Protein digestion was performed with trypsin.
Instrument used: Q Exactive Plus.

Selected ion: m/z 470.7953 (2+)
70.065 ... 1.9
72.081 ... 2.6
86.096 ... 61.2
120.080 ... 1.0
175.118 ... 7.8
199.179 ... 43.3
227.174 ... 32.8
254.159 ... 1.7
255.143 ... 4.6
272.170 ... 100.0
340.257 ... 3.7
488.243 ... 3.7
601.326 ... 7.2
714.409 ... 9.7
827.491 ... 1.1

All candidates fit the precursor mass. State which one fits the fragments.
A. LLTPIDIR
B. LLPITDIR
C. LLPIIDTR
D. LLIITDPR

Select D (LLIITDPR).

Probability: 99%
Peaks accounted for:
mz,ion
175.118,y1
272.170,y2
488.243,y4
601.326,y5
714.409,y6
827.491,y7
227.174,b2
340.257,b3
254.159,y2-H2O
255.143,y2-NH3
199.179,a2
70.065,imm. P
86.096,imm. L/I